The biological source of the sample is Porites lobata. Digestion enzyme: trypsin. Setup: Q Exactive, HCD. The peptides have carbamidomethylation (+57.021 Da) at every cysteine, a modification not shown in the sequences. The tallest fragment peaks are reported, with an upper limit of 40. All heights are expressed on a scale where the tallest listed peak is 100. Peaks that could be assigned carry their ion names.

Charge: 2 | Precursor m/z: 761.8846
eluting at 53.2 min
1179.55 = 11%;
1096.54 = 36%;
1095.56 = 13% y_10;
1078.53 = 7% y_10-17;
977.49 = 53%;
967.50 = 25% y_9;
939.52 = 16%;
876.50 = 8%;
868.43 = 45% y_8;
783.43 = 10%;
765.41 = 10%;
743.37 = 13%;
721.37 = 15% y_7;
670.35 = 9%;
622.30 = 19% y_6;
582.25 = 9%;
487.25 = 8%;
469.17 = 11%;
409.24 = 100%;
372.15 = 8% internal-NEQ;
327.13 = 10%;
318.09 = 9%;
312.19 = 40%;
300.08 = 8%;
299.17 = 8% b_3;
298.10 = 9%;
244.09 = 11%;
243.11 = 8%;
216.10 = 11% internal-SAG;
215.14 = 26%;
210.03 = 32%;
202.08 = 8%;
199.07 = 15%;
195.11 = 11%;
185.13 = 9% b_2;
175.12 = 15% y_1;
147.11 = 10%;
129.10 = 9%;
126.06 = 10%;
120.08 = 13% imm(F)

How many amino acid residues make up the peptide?
14 residues.

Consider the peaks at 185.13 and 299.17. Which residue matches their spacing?
The residue matching the gap of 114.04 is asparagine (N), residue mass 114.04.

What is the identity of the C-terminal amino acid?
Arginine, i.e. R.

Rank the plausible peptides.
LANEQVFVTSAGMR [very strong]

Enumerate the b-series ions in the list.
b2 and b3.

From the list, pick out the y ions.
y1, y6, y7, y8, y9 and y10.

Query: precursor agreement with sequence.
Computed m/z 761.8878, giving -4.1 ppm error.